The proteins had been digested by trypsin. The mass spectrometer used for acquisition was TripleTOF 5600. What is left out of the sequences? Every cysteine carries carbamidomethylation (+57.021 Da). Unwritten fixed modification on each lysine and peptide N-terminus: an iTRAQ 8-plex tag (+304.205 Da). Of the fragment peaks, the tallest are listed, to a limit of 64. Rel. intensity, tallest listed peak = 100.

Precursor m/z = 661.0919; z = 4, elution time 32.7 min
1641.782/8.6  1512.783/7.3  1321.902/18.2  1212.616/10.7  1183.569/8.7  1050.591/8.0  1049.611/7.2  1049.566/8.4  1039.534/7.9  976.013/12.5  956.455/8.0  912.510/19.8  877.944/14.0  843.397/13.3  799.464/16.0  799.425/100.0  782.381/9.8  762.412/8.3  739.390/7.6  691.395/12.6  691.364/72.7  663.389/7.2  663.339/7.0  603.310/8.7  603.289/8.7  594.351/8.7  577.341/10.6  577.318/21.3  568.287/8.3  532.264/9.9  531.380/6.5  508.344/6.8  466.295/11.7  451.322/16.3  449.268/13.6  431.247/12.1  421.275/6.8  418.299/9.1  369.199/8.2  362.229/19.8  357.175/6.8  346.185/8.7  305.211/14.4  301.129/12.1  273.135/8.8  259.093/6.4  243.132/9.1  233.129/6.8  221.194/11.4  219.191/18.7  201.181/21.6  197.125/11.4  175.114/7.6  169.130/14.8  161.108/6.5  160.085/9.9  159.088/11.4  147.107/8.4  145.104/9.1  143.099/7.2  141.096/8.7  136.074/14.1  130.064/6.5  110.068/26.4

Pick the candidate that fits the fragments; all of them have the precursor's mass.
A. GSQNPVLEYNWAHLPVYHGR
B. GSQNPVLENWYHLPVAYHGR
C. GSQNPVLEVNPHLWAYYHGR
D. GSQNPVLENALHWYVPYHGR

Candidate B: GSQNPVLENWYHLPVAYHGR.

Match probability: 99%
Identified fragments: [(799.43, "y7"), (691.36, "b4"), (110.07, "H immonium"), (577.32, "b3"), (362.23, "b1"), (912.51, "y8"), (305.21, "whole tag"), (136.07, "Y immonium"), (877.94, "y14(2+)"), (449.27, "b2"), (976.01, "y16(2+)"), (431.25, "b2-18"), (301.13, "int. NW"), (1212.62, "y10"), (532.26, "y4"), (782.38, "y7-17"), (243.13, "int. LE"), (273.14, "int. NW-28"), (603.31, "y5"), (1641.78, "y13"), (1049.57, "y9"), (568.29, "int. PVAYH"), (369.20, "y3"), (357.18, "int. LEN"), (421.28, "a2")]